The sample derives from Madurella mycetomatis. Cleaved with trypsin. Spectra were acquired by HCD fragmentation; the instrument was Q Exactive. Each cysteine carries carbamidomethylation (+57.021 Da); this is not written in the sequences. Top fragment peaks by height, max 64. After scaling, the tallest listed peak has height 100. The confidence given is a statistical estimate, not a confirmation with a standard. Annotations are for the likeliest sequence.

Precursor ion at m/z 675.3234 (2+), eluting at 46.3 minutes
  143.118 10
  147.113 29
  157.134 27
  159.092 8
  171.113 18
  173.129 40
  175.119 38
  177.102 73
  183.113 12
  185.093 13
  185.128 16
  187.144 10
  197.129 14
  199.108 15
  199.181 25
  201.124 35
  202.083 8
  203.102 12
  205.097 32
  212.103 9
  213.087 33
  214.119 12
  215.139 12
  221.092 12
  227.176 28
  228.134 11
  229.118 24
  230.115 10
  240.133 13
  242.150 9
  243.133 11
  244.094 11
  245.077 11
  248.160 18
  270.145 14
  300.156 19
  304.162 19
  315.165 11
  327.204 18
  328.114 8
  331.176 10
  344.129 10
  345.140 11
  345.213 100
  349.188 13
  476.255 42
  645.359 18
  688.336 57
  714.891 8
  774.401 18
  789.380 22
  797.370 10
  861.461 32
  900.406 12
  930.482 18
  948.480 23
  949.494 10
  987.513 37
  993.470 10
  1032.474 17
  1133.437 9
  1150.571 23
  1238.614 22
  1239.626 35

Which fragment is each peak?
345.213 = y3 | 177.102 = a2 | 688.336 = y6 | 476.255 = y4 | 205.097 = b2 | 147.113 = y1 | 789.380 = y7 | 327.204 = y3-H2O | 248.160 = y2 | 1032.474 = y9 | 900.406 = y8-NH3 | 345.140 = int(DQT) | 344.129 = int(PDM)

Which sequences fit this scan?
GFLDQTPDMPTK
Estimated confidence: confident, 99%
Other possibilities: none in contention

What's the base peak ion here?
The peak at m/z 345.213 is assigned to y3, which represents the last 3 residues (PTK), charge 1+.

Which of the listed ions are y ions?
y1, y2, y3, y4, y6, y7 and y9.

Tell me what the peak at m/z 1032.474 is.
The ion observed at m/z 1032.474 is y9. It represents the last 9 residues (DQTPDMPTK), charge 1+.